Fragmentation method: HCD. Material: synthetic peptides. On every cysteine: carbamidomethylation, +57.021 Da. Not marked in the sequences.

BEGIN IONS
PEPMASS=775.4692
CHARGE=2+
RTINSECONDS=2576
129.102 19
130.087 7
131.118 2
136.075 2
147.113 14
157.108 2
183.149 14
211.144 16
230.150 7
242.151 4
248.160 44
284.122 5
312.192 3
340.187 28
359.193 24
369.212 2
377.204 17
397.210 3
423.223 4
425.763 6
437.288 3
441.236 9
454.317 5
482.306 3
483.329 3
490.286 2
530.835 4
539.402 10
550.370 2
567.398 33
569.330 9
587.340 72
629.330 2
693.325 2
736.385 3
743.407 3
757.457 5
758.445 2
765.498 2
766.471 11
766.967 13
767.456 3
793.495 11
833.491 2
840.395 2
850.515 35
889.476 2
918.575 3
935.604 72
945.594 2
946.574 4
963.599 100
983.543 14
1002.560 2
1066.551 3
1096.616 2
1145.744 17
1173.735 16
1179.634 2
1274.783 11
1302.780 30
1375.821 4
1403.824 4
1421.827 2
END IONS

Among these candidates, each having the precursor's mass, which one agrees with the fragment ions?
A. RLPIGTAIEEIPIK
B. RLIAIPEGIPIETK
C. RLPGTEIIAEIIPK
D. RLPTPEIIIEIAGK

Option B: RLIAIPEGIPIETK.

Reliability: 99%
Fragment annotation: 147.113 y1 +K; 248.160 y2 +T; 377.204 y3 +E; 490.286 y4 +I; 587.340 y5 +P; 983.543 y9; 1096.616 y10 +I; 454.317 b4; 567.398 b5 +I; 793.495 b7 +PE; 850.515 b8 +G; 425.763 b8²⁺; 963.599 b9 +I; 482.306 b9²⁺; 530.835 b10²⁺ +P; 1173.735 b11 +I; 1302.780 b12 +E; 1403.824 b13 +T; 129.102 y1-H2O; 130.087 y1-NH3; 230.150 y2-H2O; 359.193 y3-H2O; 569.330 y5-H2O; 1375.821 y13-H2O; 437.288 b4-NH3; 550.370 b5-NH3; 833.491 b8-NH3; 945.594 b9-H2O; 946.574 b9-NH3; 539.402 a5; 765.498 a7; 935.604 a9; 1145.744 a11; 1274.783 a12; 766.471 prec-H2O²⁺; 183.149 int. IP-CO; 211.144 int. IP; 284.122 int. PEG; 340.187 int. IPE; 397.210 int. IPEG; 441.236 int. PIET; 766.967 prec-H2O²⁺ iso1